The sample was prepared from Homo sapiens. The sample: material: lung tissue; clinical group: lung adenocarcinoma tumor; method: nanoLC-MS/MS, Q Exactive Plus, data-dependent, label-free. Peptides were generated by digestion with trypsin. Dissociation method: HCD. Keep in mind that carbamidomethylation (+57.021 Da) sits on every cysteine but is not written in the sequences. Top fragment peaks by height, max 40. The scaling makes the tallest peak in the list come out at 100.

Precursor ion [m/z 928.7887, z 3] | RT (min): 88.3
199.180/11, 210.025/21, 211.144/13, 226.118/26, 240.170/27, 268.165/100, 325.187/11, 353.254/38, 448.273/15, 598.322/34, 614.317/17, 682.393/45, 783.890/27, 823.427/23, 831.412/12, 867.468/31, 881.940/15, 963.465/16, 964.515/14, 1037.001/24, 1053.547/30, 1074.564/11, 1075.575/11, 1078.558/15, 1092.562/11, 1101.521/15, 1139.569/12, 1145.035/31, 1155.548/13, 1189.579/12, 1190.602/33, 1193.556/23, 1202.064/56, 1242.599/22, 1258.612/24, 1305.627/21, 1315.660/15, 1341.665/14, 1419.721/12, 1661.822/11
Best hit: GPLINSEFYTGWLDHWGQPHSTIK with an M+1 precursor (prob. 0.90)
Elemental formula: C130H183N33O36
From protein: Beta-galactosidase (GLB1, P16278)
Precursor neutral mass: 2783.344 Da (M+1 peak)
Residues the ladder does not order: G1-L3, G11-L13, G17-Q18, P19-H20, S21-K24
Ions assigned: 268.165 -> b3, 1202.064 -> y20++, 682.393 -> y6, 1190.602 -> y10, 867.468 -> y8, 1145.035 -> y19++, 1053.547 -> y9, 240.170 -> a3, 226.118 -> QP internal, 1037.001 -> y17++, 1258.612 -> y21++, 1193.556 -> y20-NH3++, 1305.627 -> y11, 963.465 -> y16++, 448.273 -> y4, 1101.521 -> y18++, 881.940 -> y15++, 211.144 -> PL internal, 831.412 -> y14++, 1661.822 -> y14